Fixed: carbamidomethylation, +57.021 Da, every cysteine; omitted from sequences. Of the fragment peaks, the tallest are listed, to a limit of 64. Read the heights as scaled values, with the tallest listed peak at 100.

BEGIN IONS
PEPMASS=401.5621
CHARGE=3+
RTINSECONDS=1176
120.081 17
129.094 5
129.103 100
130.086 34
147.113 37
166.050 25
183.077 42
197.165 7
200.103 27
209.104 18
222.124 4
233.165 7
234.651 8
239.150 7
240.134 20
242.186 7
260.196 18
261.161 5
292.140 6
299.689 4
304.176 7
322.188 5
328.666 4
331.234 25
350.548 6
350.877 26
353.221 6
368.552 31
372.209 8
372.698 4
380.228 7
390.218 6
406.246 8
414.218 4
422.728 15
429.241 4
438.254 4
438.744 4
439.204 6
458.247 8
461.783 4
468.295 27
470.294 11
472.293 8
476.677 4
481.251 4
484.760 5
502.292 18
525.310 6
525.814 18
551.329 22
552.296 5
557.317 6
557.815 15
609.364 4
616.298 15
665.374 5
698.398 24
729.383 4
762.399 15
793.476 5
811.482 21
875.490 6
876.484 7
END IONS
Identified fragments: 147.113 y1 +K, 260.196 y2 +L, 331.234 y3 +A, 468.295 y4 +H, 234.651 y4++, 762.399 y6 +FM[+15.9949], 875.490 y7 +L, 502.292 y8++ +K, 200.103 b2 +AQ, 129.103 y1-H2O, 130.086 y1-NH3, 242.186 y2-H2O, 551.329 y5-CH4SO, 698.398 y6-CH4SO, 811.482 y7-CH4SO, 470.294 y8-CH4SO++, 557.815 y9-NH3++, 183.077 b2-NH3, 380.228 precursor-CH4SO+++, 322.188 HAL internal, 120.081 Imm-F
Assignment: AQKLFM[+15.9949]HALK, confident, 99%
Elemental formula: C55H91N15O13S
Species: Homo sapiens
Precursor neutral mass: 1201.664 Da
Order not shown by the fragments: A1-Q2, F5-M6

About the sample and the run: The sample is from Homo sapiens. Experimental condition: method: LC-MS/MS Q Exactive. Cleaved with trypsin. The method of fragmentation was HCD.